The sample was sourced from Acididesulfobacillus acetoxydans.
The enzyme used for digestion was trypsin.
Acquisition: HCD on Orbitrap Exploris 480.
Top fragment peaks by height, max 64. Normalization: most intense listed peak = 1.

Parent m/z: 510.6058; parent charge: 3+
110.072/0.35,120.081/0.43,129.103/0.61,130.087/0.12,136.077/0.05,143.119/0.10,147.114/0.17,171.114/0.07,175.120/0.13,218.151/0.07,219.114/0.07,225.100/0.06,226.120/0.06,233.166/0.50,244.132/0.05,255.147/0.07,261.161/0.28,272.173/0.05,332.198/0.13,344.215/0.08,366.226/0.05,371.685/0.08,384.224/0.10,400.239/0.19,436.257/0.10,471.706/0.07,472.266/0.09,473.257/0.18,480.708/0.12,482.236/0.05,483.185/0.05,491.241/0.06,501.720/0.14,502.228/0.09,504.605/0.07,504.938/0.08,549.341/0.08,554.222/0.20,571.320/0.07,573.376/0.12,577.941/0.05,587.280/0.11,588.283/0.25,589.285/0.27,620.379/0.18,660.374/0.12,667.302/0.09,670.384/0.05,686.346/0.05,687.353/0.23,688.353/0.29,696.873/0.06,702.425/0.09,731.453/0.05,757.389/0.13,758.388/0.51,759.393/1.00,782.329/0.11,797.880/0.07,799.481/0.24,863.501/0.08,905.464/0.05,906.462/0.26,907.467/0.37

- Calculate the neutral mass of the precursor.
  Neutral mass: 1528.796 Da; formula: (m/z − 1.00728) × 3.

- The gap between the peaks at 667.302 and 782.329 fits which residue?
  Difference 115.027, in line with aspartate (D) (residue mass 115.027).

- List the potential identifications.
  HSEEAIDKAIFAAK (99%)

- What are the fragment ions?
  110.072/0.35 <imm. H>,120.081/0.43 <imm. F>,129.103/0.61 <y1-H2O+>,130.087/0.12 <y1-NH3+>,136.077/0.05 <?>,143.119/0.10 <?>,147.114/0.17 <y1+>,171.114/0.07 <?>,175.120/0.13 <?>,218.151/0.07 <y2+>,219.114/0.07 <?>,225.100/0.06 <b2+>,226.120/0.06 <?>,233.166/0.50 <?>,244.132/0.05 <?>,255.147/0.07 <?>,261.161/0.28 <?>,272.173/0.05 <?>,332.198/0.13 <?>,344.215/0.08 <?>,366.226/0.05 <y7-NH3++>,371.685/0.08 <?>,384.224/0.10 <?>,400.239/0.19 <?>,436.257/0.10 <y4+>,471.706/0.07 <?>,472.266/0.09 <?>,473.257/0.18 <?>,480.708/0.12 <?>,482.236/0.05 <b9-H2O++>,483.185/0.05 <b4+>,491.241/0.06 <b9++>,501.720/0.14 <?>,502.228/0.09 <?>,504.605/0.07 <p-H2O+++>,504.938/0.08 <p-H2O+++ M+1>,549.341/0.08 <y5+>,554.222/0.20 <b5+>,571.320/0.07 <?>,573.376/0.12 <?>,577.941/0.05 <?>,587.280/0.11 <?>,588.283/0.25 <?>,589.285/0.27 <?>,620.379/0.18 <y6+>,660.374/0.12 <?>,667.302/0.09 <b6+>,670.384/0.05 <?>,686.346/0.05 <?>,687.353/0.23 <?>,688.353/0.29 <y13-NH3++>,696.873/0.06 <y13++>,702.425/0.09 <?>,731.453/0.05 <y7-NH3+>,757.389/0.13 <?>,758.388/0.51 <?>,759.393/1.00 <?>,782.329/0.11 <b7+>,797.880/0.07 <?>,799.481/0.24 <?>,863.501/0.08 <y8+>,905.464/0.05 <?>,906.462/0.26 <?>,907.467/0.37 <?>
Probable second peptide in the scan: IFAVDEAPR/2 at m/z 509.27, with y1+ 175.120, b2+ 261.161, y2+ 272.173, b3+ 332.198, y5+ 587.280, y6+ 686.346, y7+ 757.389